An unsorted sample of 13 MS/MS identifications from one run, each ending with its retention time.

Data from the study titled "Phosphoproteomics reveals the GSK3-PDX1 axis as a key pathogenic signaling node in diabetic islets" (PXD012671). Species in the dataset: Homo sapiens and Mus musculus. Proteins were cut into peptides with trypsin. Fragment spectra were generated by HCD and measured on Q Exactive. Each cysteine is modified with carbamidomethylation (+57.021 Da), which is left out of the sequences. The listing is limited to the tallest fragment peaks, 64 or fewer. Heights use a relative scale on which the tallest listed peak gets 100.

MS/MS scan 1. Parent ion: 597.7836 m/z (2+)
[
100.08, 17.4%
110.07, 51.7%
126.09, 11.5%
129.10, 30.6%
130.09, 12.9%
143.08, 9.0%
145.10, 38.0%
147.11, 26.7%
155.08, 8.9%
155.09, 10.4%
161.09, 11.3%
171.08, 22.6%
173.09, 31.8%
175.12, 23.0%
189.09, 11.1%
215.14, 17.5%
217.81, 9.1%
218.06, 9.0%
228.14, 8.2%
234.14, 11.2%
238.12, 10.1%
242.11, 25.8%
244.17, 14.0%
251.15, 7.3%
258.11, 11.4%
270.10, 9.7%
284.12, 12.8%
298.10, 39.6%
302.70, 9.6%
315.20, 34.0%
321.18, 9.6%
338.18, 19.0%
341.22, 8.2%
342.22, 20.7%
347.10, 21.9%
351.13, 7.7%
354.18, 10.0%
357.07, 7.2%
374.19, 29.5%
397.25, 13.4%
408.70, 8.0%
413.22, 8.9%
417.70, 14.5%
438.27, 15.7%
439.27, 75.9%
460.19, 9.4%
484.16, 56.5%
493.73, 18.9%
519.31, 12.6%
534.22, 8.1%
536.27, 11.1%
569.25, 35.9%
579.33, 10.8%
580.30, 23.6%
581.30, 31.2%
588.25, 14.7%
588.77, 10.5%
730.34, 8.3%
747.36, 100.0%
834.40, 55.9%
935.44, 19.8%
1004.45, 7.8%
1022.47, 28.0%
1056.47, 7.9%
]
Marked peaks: 147.11: y(1) | 234.14: y(2) | 321.18: y(3) | 536.27: y(5) | 747.36: y(7) | 374.19: y(7) 2+ | 834.40: y(8) | 417.70: y(8) 2+ | 935.44: y(9) | 1022.47: y(10) | 173.09: b(2) | 129.10: y(1)-H2O | 130.09: y(1)-NH3 | 730.34: y(7)-NH3 | 408.70: y(8)-H2O 2+ | 155.08: b(2)-H2O | 242.11: b(3)-H2O | 145.10: a(2)
Sequences that fit: {"ATSTSPNSQSSK": "99%"}
Retention time: 6.8 min

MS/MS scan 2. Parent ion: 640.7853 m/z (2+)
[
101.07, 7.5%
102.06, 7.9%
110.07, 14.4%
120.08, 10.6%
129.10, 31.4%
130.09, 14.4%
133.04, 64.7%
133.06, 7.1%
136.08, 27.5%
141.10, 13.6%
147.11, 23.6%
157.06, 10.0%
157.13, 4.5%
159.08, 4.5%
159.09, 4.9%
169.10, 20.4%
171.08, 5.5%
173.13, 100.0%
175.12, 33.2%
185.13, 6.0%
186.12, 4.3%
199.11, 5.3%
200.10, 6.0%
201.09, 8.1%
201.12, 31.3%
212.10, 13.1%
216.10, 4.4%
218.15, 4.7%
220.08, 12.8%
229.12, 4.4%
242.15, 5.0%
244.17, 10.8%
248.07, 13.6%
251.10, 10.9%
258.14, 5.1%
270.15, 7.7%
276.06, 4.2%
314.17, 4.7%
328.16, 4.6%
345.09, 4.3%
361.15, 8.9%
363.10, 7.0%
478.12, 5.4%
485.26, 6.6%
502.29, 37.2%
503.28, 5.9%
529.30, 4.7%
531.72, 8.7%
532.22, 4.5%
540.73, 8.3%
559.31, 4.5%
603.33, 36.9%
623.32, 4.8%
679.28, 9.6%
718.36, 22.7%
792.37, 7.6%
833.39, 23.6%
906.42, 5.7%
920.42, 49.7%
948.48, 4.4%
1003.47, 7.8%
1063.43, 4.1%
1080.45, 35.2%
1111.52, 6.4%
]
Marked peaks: 175.12: y(1) | 603.33: y(5) | 718.36: y(6) | 833.39: y(7) | 920.42: y(8) | 1080.45: y(9) | 540.73: y(9) 2+ | 201.12: b(2) | 361.15: b(3) | 485.26: y(4)-NH3 | 1063.43: y(9)-NH3 | 531.72: y(9)-H2O 2+ | 532.22: y(9)-NH3 2+ | 173.13: a(2) | 199.11: TP internal | 220.08: CS-CO internal | 248.07: CS internal | 345.09: CSD-H2O internal | 363.10: CSD internal | 478.12: CSDD internal | 133.04: immonium C(cam)
Sequences that fit: {"SLCSDDTPMVR": "99%"}
Retention time: 44.9 min

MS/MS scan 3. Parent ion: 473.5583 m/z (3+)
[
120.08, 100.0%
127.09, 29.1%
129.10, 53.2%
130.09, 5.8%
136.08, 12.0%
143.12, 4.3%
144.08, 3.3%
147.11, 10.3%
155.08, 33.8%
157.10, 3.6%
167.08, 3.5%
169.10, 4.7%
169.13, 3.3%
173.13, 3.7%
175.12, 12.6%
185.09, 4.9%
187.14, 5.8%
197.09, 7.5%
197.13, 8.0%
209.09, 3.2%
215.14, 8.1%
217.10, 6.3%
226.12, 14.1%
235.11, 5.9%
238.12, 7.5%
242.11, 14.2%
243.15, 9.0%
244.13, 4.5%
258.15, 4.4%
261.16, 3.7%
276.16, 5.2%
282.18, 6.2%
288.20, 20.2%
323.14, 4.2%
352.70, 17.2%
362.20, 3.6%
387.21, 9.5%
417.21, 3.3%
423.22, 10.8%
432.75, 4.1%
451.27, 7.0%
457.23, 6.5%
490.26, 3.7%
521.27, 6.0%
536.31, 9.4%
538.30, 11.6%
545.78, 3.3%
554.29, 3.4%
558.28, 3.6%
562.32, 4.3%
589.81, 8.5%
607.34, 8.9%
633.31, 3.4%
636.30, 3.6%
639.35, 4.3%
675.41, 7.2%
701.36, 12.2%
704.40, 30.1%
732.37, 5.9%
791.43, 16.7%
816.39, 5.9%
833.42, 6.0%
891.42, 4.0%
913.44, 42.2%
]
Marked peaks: 175.12: y(1) | 288.20: y(2) | 451.27: y(3) | 538.30: y(4) | 701.36: y(5) | 816.39: y(6) | 913.44: y(7) | 457.23: y(7) 2+ | 521.27: y(8) 2+ | 636.30: y(10) 2+ | 235.11: a(2) | 120.08: immonium F | 136.08: immonium Y
Sequences that fit: {"FDDKPDYSYLR": "99%"}
Retention time: 54.1 min

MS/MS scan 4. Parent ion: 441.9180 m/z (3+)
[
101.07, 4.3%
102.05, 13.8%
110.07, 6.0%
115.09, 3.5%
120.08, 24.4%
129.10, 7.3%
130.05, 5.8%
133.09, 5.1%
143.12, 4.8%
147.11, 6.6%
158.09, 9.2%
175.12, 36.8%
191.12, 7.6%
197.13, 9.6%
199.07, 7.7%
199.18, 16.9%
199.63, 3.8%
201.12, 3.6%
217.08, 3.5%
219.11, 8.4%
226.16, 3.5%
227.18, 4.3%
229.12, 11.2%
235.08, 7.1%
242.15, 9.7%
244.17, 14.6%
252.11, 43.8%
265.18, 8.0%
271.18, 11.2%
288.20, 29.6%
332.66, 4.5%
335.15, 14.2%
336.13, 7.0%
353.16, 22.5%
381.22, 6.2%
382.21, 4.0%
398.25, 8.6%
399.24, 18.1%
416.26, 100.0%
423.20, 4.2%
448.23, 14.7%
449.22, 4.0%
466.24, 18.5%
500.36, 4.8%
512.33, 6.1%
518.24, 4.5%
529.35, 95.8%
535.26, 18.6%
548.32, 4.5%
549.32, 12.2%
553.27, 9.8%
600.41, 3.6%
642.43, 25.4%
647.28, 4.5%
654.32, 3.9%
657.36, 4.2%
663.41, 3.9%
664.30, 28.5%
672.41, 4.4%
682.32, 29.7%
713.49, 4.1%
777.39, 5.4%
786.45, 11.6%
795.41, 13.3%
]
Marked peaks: 175.12: y(1) | 288.20: y(2) | 416.26: y(3) | 529.35: y(4) | 265.18: y(4) 2+ | 642.43: y(5) | 252.11: b(2) | 353.16: b(3) | 466.24: b(4) | 553.27: b(5) | 682.32: b(6) | 795.41: b(7) | 158.09: y(1)-NH3 | 271.18: y(2)-NH3 | 398.25: y(3)-H2O | 399.24: y(3)-NH3 | 235.08: b(2)-NH3 | 335.15: b(3)-H2O | 336.13: b(3)-NH3 | 448.23: b(4)-H2O | 535.26: b(5)-H2O | 664.30: b(6)-H2O | 332.66: b(6)-H2O 2+ | 777.39: b(7)-H2O | 654.32: a(6) | 199.07: SE-H2O internal | 199.18: LL-CO internal | 201.12: LS internal | 217.08: SE internal | 227.18: LL internal | 242.15: LQ internal | 101.07: immonium Q | 102.05: immonium E | 110.07: immonium H
Sequences that fit: {"NHTLSELLQLR": "98%"}
Retention time: 89.2 min

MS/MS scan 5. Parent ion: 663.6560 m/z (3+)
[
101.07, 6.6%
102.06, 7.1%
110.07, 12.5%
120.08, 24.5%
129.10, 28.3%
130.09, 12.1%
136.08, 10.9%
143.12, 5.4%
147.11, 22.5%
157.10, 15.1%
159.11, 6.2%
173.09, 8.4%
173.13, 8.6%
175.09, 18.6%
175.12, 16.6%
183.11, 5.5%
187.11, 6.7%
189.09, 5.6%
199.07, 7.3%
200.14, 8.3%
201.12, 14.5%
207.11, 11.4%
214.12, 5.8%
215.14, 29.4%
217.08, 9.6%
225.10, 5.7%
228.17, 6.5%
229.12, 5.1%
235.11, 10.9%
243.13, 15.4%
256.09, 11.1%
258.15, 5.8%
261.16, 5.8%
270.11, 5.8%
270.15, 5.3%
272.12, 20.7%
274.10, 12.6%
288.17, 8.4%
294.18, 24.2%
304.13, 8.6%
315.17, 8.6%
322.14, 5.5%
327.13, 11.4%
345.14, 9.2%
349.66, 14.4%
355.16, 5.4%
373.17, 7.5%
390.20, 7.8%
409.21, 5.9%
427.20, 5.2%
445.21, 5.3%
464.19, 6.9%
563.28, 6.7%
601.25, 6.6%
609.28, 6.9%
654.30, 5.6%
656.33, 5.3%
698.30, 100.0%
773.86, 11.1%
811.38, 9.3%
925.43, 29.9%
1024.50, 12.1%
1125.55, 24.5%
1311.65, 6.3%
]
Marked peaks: 175.12: y(1) | 464.19: y(3) | 601.25: y(4) | 698.30: y(5) | 349.66: y(5) 2+ | 925.43: y(7) | 1024.50: y(8) | 1125.55: y(9) | 563.28: y(9) 2+ | 1311.65: y(11) | 656.33: y(11) 2+ | 157.10: b(2) | 272.12: b(3) | 373.17: b(4) | 355.16: b(4)-H2O | 129.10: a(2) | 159.11: SV-CO internal | 173.09: TA internal | 173.13: VT-CO internal | 183.11: VT-H2O internal | 187.11: SV internal | 189.09: DT-CO internal | 199.07: DT-H2O internal | 201.12: VT internal | 207.11: SF-CO internal | 214.12: VN internal | 217.08: DT internal | 235.11: SF internal | 256.09: GDT-H2O internal | 274.10: GDT internal | 304.13: SFS-H2O internal | 315.17: TVN internal | 322.14: SFS internal | 345.14: GDTA internal | 102.06: immonium E | 110.07: immonium H | 120.08: immonium F
Sequences that fit: {"VGDTASFSVTVNIPHCER": "99%"}
Retention time: 75.6 min

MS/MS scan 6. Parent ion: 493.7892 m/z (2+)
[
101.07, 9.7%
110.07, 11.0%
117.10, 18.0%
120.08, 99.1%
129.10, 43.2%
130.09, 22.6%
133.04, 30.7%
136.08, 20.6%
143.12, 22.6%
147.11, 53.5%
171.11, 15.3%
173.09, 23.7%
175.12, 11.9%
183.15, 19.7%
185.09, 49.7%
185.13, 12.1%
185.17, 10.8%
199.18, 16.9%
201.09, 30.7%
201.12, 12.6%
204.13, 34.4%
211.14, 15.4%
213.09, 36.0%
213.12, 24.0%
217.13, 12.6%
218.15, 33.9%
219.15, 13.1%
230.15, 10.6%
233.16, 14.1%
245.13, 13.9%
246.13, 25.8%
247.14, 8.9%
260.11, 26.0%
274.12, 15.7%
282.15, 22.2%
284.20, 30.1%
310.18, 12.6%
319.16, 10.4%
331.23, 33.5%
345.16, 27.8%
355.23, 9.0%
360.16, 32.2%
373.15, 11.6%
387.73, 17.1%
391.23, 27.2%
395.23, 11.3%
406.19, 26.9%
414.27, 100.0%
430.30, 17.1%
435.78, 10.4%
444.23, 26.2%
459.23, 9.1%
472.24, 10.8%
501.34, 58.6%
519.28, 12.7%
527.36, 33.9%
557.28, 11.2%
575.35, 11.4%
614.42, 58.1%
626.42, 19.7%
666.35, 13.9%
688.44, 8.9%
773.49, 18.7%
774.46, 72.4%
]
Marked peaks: 147.11: y(1) | 218.15: y(2) | 331.23: y(3) | 430.30: y(4) | 501.34: y(5) | 614.42: y(6) | 774.46: y(7) | 387.73: y(7) 2+ | 213.12: b(2) | 557.28: b(5) | 129.10: y(1)-H2O | 130.09: y(1)-NH3 | 201.12: y(2)-NH3 | 185.13: a(2) | 345.16: a(3) | 284.20: IAV internal | 355.23: AVIA internal | 444.23: VCIA internal | 133.04: immonium C(cam)
Sequences that fit: {"[+42.0106]-AVCIAVIAK": "99%"}
Retention time: 94.1 min

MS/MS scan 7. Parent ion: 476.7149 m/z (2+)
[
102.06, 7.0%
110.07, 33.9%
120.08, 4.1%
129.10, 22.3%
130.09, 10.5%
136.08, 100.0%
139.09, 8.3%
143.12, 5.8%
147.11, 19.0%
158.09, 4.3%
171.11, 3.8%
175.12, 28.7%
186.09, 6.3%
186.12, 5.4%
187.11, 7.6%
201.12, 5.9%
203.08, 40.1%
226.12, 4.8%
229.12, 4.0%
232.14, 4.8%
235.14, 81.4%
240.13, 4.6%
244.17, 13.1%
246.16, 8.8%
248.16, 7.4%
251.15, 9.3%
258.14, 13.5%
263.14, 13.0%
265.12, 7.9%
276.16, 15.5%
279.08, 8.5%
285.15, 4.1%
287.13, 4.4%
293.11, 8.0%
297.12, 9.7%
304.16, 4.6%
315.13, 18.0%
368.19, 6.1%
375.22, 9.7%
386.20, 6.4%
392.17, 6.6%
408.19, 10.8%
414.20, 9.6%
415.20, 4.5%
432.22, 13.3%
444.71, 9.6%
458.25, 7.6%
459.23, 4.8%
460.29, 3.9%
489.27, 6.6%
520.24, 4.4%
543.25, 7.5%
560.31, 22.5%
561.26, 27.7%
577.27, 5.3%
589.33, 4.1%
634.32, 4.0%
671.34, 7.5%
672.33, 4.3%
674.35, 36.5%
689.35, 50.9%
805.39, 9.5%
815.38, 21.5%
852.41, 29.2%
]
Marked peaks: 175.12: y(1) | 304.16: y(2) | 432.22: y(3) | 561.26: y(4) | 674.35: y(5) | 805.39: y(6) | 279.08: b(2) | 392.17: b(3) | 158.09: y(1)-NH3 | 287.13: y(2)-NH3 | 415.20: y(3)-NH3 | 543.25: y(4)-H2O | 444.71: precursor-CH4SO 2+ | 102.06: immonium E
Sequences that fit: {"M[+15.9949]MLEQER": "95%"}
Likely also present: VYEANVEK (2+), giving 147.11: y(1) | 263.14: b(2) | 276.16: y(2) | 375.22: y(3) | 489.27: y(4) | 560.31: y(5) | 689.35: y(6) | 852.41: y(7)
Retention time: 22.7 min

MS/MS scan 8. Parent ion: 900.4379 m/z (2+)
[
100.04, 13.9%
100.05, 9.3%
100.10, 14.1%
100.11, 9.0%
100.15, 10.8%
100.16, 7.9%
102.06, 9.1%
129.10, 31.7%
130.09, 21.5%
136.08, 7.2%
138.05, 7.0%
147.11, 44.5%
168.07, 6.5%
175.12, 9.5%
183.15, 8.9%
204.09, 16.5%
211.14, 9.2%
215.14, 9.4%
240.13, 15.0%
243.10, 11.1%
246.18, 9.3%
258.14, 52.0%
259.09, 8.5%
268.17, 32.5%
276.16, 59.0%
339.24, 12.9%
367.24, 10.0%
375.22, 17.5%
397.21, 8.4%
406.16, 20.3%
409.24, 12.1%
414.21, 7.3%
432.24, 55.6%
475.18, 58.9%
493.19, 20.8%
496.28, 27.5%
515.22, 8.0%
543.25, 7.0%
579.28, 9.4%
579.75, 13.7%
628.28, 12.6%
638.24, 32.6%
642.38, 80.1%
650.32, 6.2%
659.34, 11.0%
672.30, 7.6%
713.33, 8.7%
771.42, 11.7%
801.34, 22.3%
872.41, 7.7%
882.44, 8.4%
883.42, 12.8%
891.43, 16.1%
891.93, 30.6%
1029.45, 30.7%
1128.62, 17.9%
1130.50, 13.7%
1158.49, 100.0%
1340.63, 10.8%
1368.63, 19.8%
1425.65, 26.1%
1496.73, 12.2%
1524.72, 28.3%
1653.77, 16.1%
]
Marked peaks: 147.11: y(1) | 276.16: y(2) | 375.22: y(3) | 432.24: y(4) | 642.38: y(6) | 771.42: y(7) | 414.21: b(4) | 543.25: b(5) | 672.30: b(6) | 801.34: b(7) | 1029.45: b(9) | 1158.49: b(10) | 579.75: b(10) 2+ | 628.28: b(11) 2+ | 1368.63: b(12) | 1425.65: b(13) | 713.33: b(13) 2+ | 1524.72: b(14) | 1653.77: b(15) | 129.10: y(1)-H2O | 130.09: y(1)-NH3 | 258.14: y(2)-H2O | 1130.50: a(10) | 1340.63: a(12) | 1496.73: a(14) | 891.43: precursor-H2O 2+ | 891.93: precursor-NH3 2+ | 183.15: PL-CO internal | 211.14: PL internal | 259.09: EE internal | 268.17: PLG internal | 367.24: PLGV internal | 397.21: EPLG internal | 496.28: PLGVE internal | 102.06: immonium E
Sequences that fit: {"RGAEEEEVEEPLGVEK": "99%"}
Retention time: 47.6 min

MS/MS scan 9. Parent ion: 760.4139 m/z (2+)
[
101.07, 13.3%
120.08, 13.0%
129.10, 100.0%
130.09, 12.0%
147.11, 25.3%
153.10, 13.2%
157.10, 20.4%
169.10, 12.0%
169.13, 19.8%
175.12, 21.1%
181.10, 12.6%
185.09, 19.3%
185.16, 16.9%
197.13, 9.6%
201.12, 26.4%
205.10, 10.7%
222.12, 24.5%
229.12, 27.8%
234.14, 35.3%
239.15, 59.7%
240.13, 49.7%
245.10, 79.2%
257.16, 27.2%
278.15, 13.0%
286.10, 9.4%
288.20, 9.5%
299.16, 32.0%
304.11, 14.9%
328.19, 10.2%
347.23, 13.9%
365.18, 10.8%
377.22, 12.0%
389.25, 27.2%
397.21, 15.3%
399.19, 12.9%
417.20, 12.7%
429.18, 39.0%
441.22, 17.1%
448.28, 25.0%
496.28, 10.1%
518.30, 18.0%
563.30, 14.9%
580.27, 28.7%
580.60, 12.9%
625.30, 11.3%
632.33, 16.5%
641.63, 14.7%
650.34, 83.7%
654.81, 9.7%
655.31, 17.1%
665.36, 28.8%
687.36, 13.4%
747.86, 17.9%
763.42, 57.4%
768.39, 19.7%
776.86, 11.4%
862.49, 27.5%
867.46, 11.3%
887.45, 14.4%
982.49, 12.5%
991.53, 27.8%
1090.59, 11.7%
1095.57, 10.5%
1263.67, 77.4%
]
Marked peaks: 147.11: y(1) | 278.15: y(2) | 377.22: y(3) | 655.31: y(5) | 768.39: y(6) | 867.46: y(7) | 982.49: y(8) | 1095.57: y(9) | 1263.67: y(11) | 632.33: y(11) 2+ | 257.16: b(2) | 687.36: b(12) 2+ | 129.10: y(1)-H2O | 130.09: y(1)-NH3 | 239.15: b(2)-H2O | 240.13: b(2)-NH3 | 563.30: b(10)-H2O 2+ | 328.19: LDV internal | 397.21: PALD internal | 496.28: PALDV internal | 101.07: immonium Q
Sequences that fit: {"KQPALDVLYDVMK": "99%"}
Retention time: 100.1 min

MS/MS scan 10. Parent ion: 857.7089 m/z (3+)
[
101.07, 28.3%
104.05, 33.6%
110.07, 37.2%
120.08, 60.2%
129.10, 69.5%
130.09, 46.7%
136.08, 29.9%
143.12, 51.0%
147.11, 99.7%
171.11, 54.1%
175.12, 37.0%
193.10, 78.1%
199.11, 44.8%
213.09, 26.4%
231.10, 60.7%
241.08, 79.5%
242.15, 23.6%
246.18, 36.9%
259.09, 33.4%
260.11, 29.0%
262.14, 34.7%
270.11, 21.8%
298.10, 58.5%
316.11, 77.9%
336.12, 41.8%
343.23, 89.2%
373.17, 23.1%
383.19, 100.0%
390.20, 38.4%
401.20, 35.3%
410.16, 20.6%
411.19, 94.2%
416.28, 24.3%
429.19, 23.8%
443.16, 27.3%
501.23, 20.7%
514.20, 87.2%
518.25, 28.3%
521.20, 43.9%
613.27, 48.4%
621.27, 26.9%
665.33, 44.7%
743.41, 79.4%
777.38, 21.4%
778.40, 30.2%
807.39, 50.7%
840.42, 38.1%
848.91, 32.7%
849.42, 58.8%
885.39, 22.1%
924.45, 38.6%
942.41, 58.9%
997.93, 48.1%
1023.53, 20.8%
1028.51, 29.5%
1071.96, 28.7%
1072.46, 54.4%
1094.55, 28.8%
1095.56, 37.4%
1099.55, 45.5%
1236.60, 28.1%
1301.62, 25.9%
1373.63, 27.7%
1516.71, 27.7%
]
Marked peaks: 147.11: y(1) | 262.14: y(2) | 390.20: y(3) | 518.25: y(4) | 665.33: y(5) | 778.40: y(6) | 1028.51: y(8) | 1099.55: y(9) | 1236.60: y(10) | 885.39: y(14) 2+ | 942.41: y(15) 2+ | 1071.96: y(17) 2+ | 259.09: b(2) | 316.11: b(3) | 429.19: b(4) | 129.10: y(1)-H2O | 130.09: y(1)-NH3 | 373.17: y(3)-NH3 | 501.23: y(4)-NH3 | 924.45: y(7)-NH3 | 997.93: y(16)-NH3 2+ | 241.08: b(2)-H2O | 298.10: b(3)-H2O | 411.19: b(4)-H2O | 231.10: a(2) | 401.20: a(4) | 143.12: GL-CO internal | 171.11: GL internal | 260.11: MQ internal | 101.07: immonium Q | 104.05: immonium M | 110.07: immonium H | 120.08: immonium F | 136.08: immonium Y | 1072.46: y(17) 2+ isotope
Sequences that fit: {"EEGLMQNCNQMHASYLFQQDK": "99%"}
Retention time: 74.1 min

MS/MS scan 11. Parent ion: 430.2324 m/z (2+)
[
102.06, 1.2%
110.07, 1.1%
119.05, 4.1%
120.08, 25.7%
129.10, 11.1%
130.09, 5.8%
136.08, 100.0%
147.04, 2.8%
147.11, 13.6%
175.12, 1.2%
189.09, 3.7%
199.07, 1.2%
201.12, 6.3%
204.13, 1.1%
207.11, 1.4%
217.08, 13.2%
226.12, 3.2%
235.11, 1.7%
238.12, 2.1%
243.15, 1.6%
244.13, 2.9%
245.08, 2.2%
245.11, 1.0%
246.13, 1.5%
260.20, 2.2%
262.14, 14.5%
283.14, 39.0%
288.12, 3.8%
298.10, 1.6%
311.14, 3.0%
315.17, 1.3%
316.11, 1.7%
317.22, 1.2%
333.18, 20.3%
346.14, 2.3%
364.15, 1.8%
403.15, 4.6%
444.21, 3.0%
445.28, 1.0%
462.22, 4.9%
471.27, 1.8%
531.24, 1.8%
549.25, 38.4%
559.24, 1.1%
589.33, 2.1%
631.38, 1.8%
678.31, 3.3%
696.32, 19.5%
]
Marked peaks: 147.11: y(1) | 204.13: y(2) | 317.22: y(3) | 445.28: y(4) | 245.08: b(2) | 316.11: b(3) | 129.10: y(1)-H2O | 130.09: y(1)-NH3 | 298.10: b(3)-H2O | 696.32: b(7)-NH3 | 102.06: a(1) | 217.08: a(2) | 288.12: a(3)
Sequences that fit: {"EDAVQLGK": "90%"}
Retention time: 22.1 min

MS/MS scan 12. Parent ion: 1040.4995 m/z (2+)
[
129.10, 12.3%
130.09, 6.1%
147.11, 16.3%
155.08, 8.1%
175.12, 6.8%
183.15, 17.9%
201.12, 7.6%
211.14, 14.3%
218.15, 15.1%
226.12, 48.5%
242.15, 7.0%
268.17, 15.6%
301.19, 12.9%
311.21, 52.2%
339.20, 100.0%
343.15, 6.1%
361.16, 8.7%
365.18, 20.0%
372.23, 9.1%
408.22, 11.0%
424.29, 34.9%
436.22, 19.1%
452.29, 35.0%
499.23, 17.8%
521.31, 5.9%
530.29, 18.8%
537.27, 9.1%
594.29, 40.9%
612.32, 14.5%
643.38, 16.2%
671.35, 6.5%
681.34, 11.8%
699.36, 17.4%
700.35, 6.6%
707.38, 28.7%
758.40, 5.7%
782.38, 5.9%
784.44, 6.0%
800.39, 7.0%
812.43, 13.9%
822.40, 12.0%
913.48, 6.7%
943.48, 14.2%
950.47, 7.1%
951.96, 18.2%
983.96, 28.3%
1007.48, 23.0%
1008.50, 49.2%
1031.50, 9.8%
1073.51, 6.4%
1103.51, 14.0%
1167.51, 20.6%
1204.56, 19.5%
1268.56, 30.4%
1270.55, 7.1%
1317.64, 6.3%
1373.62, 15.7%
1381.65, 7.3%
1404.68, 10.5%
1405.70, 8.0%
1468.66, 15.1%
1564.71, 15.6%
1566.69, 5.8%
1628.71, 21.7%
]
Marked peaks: 147.11: y(1) | 218.15: y(2) | 365.18: y(3) | 436.22: y(4) | 537.27: y(5) | 594.29: y(6) | 707.38: y(7) | 822.40: y(8) | 1007.48: y(11) | 1167.51: y(12) | 1268.56: y(13) | 1381.65: y(14) | 1628.71: y(16) | 983.96: y(20) 2+ | 211.14: b(2) | 268.17: b(3) | 339.20: b(4) | 452.29: b(5) | 612.32: b(6) | 699.36: b(7) | 812.43: b(8) | 913.48: b(9) | 1073.51: b(10) | 1373.62: b(14) | 129.10: y(1)-H2O | 130.09: y(1)-NH3 | 201.12: y(2)-NH3 | 301.19: y(3)-CH4SO | 372.23: y(4)-CH4SO | 530.29: y(6)-CH4SO | 643.38: y(7)-CH4SO | 943.48: y(11)-CH4SO | 1103.51: y(12)-CH4SO | 1204.56: y(13)-CH4SO | 1317.64: y(14)-CH4SO | 1404.68: y(15)-CH4SO | 1564.71: y(16)-CH4SO | 951.96: y(20)-CH4SO 2+ | 681.34: b(7)-H2O | 183.15: a(2) | 311.21: a(4) | 424.29: a(5) | 671.35: a(7) | 784.44: a(8) | 1008.50: precursor-CH4SO 2+ | 1031.50: precursor-H2O 2+ | 155.08: PG internal | 226.12: PGA internal | 242.15: GAI internal | 343.15: ICS-H2O internal | 361.16: ICS internal | 499.23: PGAIC internal
Sequences that fit: {"LPGAICSLTCGGADIGTAM[+15.9949]AK": "99%"}
Retention time: 81.3 min

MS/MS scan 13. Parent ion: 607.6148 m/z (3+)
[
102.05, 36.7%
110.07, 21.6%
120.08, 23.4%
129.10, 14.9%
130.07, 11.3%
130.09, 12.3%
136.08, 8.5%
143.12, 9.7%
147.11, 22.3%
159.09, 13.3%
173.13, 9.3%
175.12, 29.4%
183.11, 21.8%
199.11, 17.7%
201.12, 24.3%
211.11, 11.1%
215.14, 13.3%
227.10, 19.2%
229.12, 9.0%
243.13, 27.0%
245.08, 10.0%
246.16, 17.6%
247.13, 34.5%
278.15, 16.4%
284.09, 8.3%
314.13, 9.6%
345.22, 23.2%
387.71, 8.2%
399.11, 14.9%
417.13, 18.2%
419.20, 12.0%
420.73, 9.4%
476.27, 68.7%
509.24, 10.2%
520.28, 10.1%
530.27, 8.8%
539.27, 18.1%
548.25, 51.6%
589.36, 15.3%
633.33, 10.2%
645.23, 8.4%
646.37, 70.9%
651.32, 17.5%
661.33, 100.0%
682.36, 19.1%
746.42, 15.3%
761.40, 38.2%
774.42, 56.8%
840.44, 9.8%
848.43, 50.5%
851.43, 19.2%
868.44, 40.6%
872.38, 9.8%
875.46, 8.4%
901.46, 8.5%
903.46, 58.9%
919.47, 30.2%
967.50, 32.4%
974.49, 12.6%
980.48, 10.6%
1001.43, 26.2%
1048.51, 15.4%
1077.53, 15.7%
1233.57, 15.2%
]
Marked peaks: 147.11: y(1) | 278.15: y(2) | 520.28: y(4) | 651.32: y(5) | 851.43: y(7) | 980.48: y(8) | 1077.53: y(9) | 539.27: y(9) 2+ | 229.12: b(2) | 645.23: b(6) | 129.10: y(1)-H2O | 130.09: y(1)-NH3 | 530.27: y(9)-H2O 2+ | 211.11: b(2)-H2O | 102.05: a(1) | 201.12: a(2)
Sequences that fit: {"EVEGDDVPESIMLEMK": "99%"}
Likely also present: RFDEILEASDGIMVAR (3+), giving 175.12: y(1) | 246.16: y(2) | 345.22: y(3) | 419.20: b(3) | 476.27: y(4) | 548.25: b(4) | 646.37: y(6) | 661.33: b(5) | 761.40: y(7) | 774.42: b(6) | 848.43: y(8) | 903.46: b(7) | 919.47: y(9) | 974.49: b(8) | 1048.51: y(10) | 1233.57: b(11)
Retention time: 95.2 min